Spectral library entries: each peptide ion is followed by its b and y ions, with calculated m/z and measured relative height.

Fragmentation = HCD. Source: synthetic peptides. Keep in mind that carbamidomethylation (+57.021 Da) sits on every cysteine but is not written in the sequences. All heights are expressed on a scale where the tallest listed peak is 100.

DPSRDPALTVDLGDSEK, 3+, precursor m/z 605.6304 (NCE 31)
1. mz: 147.11 abundance: 10 label: y1
2. mz: 213.09 abundance: 2 label: b2
3. mz: 276.16 abundance: 3 label: y2
4. mz: 286.13 abundance: 3 label: b5++
5. mz: 334.65 abundance: 8 label: b6++
6. mz: 363.19 abundance: 15 label: y3
7. mz: 370.17 abundance: 15 label: b7++
8. mz: 426.71 abundance: 22 label: b8++
9. mz: 431.71 abundance: 2 label: y8++
10. mz: 456.22 abundance: 10 label: b4
11. mz: 477.24 abundance: 20 label: b9++
12. mz: 478.21 abundance: 5 label: y4
13. mz: 526.77 abundance: 1 label: b10++
14. mz: 535.24 abundance: 41 label: y5
15. mz: 571.25 abundance: 17 label: b5
16. mz: 574.30 abundance: 2 label: y11++
17. mz: 584.29 abundance: 4 label: b11++
18. mz: 648.32 abundance: 40 label: y6
19. mz: 668.30 abundance: 5 label: b6
20. mz: 739.34 abundance: 63 label: b7
21. mz: 763.35 abundance: 100 label: y7
22. mz: 801.90 abundance: 3 label: y15++
23. mz: 852.42 abundance: 33 label: b8
24. mz: 862.42 abundance: 39 label: y8
25. mz: 953.47 abundance: 16 label: b9
26. mz: 963.46 abundance: 35 label: y9
27. mz: 1052.54 abundance: 3 label: b10
28. mz: 1076.55 abundance: 5 label: y10
29. mz: 1167.56 abundance: 5 label: b11

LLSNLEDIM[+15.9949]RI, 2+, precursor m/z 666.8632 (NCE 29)
1. mz: 132.10 abundance: 26 label: y1
2. mz: 227.18 abundance: 75 label: b2
3. mz: 314.21 abundance: 13 label: b3
4. mz: 428.25 abundance: 17 label: b4
5. mz: 453.24 abundance: 6 label: y7++
6. mz: 510.26 abundance: 4 label: y8++
7. mz: 541.33 abundance: 15 label: b5
8. mz: 553.78 abundance: 7 label: y9++
9. mz: 601.32 abundance: 14 label: b10++
10. mz: 610.32 abundance: 10 label: y10++
11. mz: 663.35 abundance: 35 label: y5
12. mz: 792.39 abundance: 71 label: y6
13. mz: 905.48 abundance: 36 label: y7
14. mz: 1019.52 abundance: 23 label: y8
15. mz: 1106.55 abundance: 100 label: y9
16. mz: 1219.64 abundance: 5 label: y10

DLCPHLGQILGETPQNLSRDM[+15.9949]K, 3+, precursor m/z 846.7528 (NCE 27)
1. mz: 147.11 abundance: 17 label: y1
2. mz: 229.12 abundance: 17 label: b2
3. mz: 294.15 abundance: 67 label: y2
4. mz: 389.15 abundance: 50 label: b3
5. mz: 461.22 abundance: 8 label: b8++
6. mz: 517.76 abundance: 17 label: b9++
7. mz: 552.78 abundance: 100 label: y9++
8. mz: 565.28 abundance: 8 label: y4
9. mz: 574.30 abundance: 8 label: b10++
10. mz: 602.81 abundance: 8 label: b11++
11. mz: 603.30 abundance: 42 label: y10++
12. mz: 623.26 abundance: 17 label: b5
13. mz: 652.31 abundance: 33 label: y5
14. mz: 717.86 abundance: 17 label: b13++
15. mz: 736.34 abundance: 33 label: b6
16. mz: 793.37 abundance: 17 label: b7
17. mz: 809.42 abundance: 8 label: y14++
18. mz: 879.44 abundance: 25 label: y7
19. mz: 901.96 abundance: 33 label: y16++
20. mz: 921.42 abundance: 42 label: b8
21. mz: 958.50 abundance: 25 label: y17++
22. mz: 1007.49 abundance: 8 label: y8
23. mz: 1034.51 abundance: 67 label: b9
24. mz: 1075.55 abundance: 100 label: y19++
25. mz: 1104.55 abundance: 100 label: y9
26. mz: 1123.06 abundance: 42 label: b20++
27. mz: 1204.61 abundance: 8 label: b11
28. mz: 1205.59 abundance: 25 label: y10
29. mz: 1333.66 abundance: 25 label: b12
30. mz: 1334.64 abundance: 25 label: y11
31. mz: 1391.66 abundance: 25 label: y12
32. mz: 1434.70 abundance: 25 label: b13

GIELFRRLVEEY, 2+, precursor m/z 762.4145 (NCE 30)
1. mz: 171.11 abundance: 37 label: b2
2. mz: 182.08 abundance: 41 label: y1
3. mz: 300.16 abundance: 33 label: b3
4. mz: 311.12 abundance: 10 label: y2
5. mz: 413.24 abundance: 9 label: b4
6. mz: 436.76 abundance: 15 label: b7++
7. mz: 440.17 abundance: 8 label: y3
8. mz: 493.30 abundance: 13 label: b8++
9. mz: 542.83 abundance: 12 label: b9++
10. mz: 607.36 abundance: 93 label: b10++
11. mz: 612.84 abundance: 83 label: y9++
12. mz: 652.32 abundance: 6 label: y5
13. mz: 671.88 abundance: 100 label: b11++
14. mz: 677.36 abundance: 7 label: y10++
15. mz: 716.41 abundance: 11 label: b6
16. mz: 733.90 abundance: 11 label: y11++
17. mz: 808.42 abundance: 12 label: y6

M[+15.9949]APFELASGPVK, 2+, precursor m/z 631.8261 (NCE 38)
1. mz: 147.11 abundance: 31 label: y1
2. mz: 219.08 abundance: 46 label: b2
3. mz: 246.18 abundance: 4 label: y2
4. mz: 343.23 abundance: 49 label: y3
5. mz: 400.26 abundance: 78 label: y4
6. mz: 487.29 abundance: 89 label: y5
7. mz: 522.79 abundance: 14 label: y10++
8. mz: 558.32 abundance: 73 label: y6
9. mz: 671.41 abundance: 63 label: y7
10. mz: 800.45 abundance: 79 label: y8
11. mz: 947.52 abundance: 87 label: y9
12. mz: 1044.57 abundance: 100 label: y10
13. mz: 1115.61 abundance: 3 label: y11

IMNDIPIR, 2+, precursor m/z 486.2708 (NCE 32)
1. mz: 175.12 abundance: 8 label: y1
2. mz: 245.13 abundance: 12 label: b2
3. mz: 288.20 abundance: 2 label: y2
4. mz: 359.17 abundance: 2 label: b3
5. mz: 385.26 abundance: 39 label: y3
6. mz: 429.73 abundance: 1 label: y7++
7. mz: 474.20 abundance: 4 label: b4
8. mz: 498.34 abundance: 58 label: y4
9. mz: 613.37 abundance: 20 label: y5
10. mz: 727.41 abundance: 100 label: y6
11. mz: 858.45 abundance: 45 label: y7

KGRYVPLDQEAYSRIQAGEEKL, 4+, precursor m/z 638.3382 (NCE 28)
1. mz: 132.10 abundance: 50 label: y1
2. mz: 260.20 abundance: 29 label: y2
3. mz: 302.68 abundance: 14 label: b5++
4. mz: 351.21 abundance: 21 label: b6++
5. mz: 389.24 abundance: 14 label: y3
6. mz: 407.75 abundance: 43 label: b7++
7. mz: 465.26 abundance: 86 label: b8++
8. mz: 529.29 abundance: 50 label: b9++
9. mz: 565.81 abundance: 29 label: y10++
10. mz: 593.81 abundance: 64 label: b10++
11. mz: 604.36 abundance: 43 label: b5
12. mz: 629.33 abundance: 50 label: b11++
13. mz: 647.34 abundance: 64 label: y11++
14. mz: 649.67 abundance: 14 label: y17+++
15. mz: 682.86 abundance: 100 label: y12++
16. mz: 721.37 abundance: 14 label: b19+++
17. mz: 747.38 abundance: 71 label: y13++
18. mz: 764.39 abundance: 14 label: b20+++
19. mz: 808.08 abundance: 14 label: y21+++
20. mz: 811.41 abundance: 50 label: y14++
21. mz: 868.93 abundance: 57 label: y15++
22. mz: 929.52 abundance: 29 label: b8

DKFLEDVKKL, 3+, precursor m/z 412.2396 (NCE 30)
1. mz: 132.10 abundance: 15 label: y1
2. mz: 244.13 abundance: 19 label: b2
3. mz: 244.18 abundance: 100 label: y4++
4. mz: 260.20 abundance: 27 label: y2
5. mz: 301.70 abundance: 12 label: y5++
6. mz: 388.29 abundance: 39 label: y3
7. mz: 391.20 abundance: 24 label: b3
8. mz: 422.76 abundance: 19 label: y7++
9. mz: 487.36 abundance: 10 label: y4
10. mz: 496.29 abundance: 33 label: y8++
11. mz: 504.28 abundance: 24 label: b4
12. mz: 552.31 abundance: 7 label: b9++
13. mz: 602.39 abundance: 21 label: y5
14. mz: 633.32 abundance: 9 label: b5
15. mz: 731.43 abundance: 35 label: y6
16. mz: 748.35 abundance: 14 label: b6
17. mz: 844.51 abundance: 8 label: y7